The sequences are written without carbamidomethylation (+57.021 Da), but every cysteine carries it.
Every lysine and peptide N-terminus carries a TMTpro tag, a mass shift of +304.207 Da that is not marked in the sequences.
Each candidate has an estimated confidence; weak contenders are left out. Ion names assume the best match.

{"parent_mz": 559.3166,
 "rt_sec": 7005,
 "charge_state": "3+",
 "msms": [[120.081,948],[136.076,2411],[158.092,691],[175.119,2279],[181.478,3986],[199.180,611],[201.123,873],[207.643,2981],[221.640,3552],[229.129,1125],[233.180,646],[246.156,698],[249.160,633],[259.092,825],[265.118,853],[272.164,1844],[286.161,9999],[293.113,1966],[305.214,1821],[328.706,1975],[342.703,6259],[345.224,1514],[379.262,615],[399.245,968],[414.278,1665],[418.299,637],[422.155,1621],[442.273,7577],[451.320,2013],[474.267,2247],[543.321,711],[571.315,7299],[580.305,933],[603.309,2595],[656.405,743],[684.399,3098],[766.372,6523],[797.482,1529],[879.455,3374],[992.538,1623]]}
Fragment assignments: [(175.119, "y1"), (246.156, "y2"), (345.224, "y3"), (474.267, "y4"), (603.309, "y5"), (766.372, "y6"), (879.455, "y7"), (992.538, "y8"), (442.273, "b1"), (221.640, "b1^2+"), (571.315, "b2"), (286.161, "b2^2+"), (684.399, "b3"), (342.703, "b3^2+"), (797.482, "b4"), (399.245, "b4^2+"), (158.092, "y1-17"), (229.129, "y2-17"), (414.278, "a1"), (543.321, "a2"), (656.405, "a3"), (259.092, "int EE"), (265.118, "int YE-28"), (293.113, "int YE"), (422.155, "int YEE"), (136.076, "imm. Y"), (305.214, "intact tag")]
Possible peptides:
1. HELLIYEEVAR 99%
Mods: only the fixed ones
Formula: C70[13C]7H123N17[15N]2O22
Calculated monoisotopic mass: 1674.9266 Da
Mass error: +0.8 ppm
Bonds covered: 10 of 10
Precursor neutral mass: 1674.928 Da

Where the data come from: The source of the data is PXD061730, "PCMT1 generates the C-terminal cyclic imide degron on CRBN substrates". Species listed for the study: Homo sapiens and Mus musculus. Conditions of this sample: run type: fraction series; material: hippocampus; tmt channels: wild type and Crbn knockout mice (4 each); fraction: 4. Peptides were generated by digestion with trypsin. Spectra from Orbitrap Eclipse, fragmentation method HCD.